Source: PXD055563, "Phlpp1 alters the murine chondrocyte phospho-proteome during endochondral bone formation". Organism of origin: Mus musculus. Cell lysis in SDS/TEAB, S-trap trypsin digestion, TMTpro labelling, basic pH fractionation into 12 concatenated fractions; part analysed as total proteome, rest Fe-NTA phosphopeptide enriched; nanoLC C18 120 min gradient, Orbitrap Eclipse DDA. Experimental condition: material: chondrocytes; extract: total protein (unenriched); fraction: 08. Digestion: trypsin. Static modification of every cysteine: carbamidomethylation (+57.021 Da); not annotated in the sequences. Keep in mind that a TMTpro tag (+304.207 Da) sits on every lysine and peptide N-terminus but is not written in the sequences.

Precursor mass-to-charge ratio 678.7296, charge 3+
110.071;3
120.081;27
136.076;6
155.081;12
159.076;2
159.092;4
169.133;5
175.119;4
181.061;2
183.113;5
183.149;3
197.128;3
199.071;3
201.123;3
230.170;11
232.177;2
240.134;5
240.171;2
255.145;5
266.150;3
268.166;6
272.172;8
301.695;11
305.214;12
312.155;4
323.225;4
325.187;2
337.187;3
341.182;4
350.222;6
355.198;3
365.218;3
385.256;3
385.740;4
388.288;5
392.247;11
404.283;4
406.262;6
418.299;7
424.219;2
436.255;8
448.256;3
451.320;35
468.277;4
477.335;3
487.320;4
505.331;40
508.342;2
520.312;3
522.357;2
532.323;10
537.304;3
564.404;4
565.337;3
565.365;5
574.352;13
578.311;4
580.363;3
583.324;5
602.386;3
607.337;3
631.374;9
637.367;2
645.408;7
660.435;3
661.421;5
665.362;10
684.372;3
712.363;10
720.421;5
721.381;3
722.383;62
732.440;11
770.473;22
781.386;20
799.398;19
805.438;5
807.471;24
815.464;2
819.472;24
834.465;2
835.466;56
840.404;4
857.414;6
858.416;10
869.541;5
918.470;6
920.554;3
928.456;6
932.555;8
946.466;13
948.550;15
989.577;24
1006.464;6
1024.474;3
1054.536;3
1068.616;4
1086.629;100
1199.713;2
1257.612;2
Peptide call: SLCGLIPGLSSIFLPR [0.99]
PTMs: only the fixed ones
Formula: C87[13C]7H157N21[15N]2O24S
Calculated monoisotopic mass: 2033.1668 Da
Precursor error: +0.1 ppm
Cleavages seen: 15 of 15
Taxon: Mus musculus
Precursor neutral mass: 2033.167 Da
Order not fixed by the main ion series: none
Ion assignments:
120.081,immonium F
155.081,internal PG
175.119,y1
183.113,internal LS-H2O
201.123,internal LS
255.145,y2-NH3
268.166,internal IPG
272.172,y2
305.214,intact tag
355.198,internal PGLS
385.256,y3
392.247,b1
477.335,a2
487.320,b2-H2O
505.331,b2
532.323,y4
637.367,a3
645.408,y5
665.362,b3
722.383,b4
732.440,y6
807.471,a5
819.472,y7
835.466,b5
920.554,a6
932.555,y8
948.550,b6
989.577,y9
1068.616,y10-H2O
1086.629,y10
1199.713,y11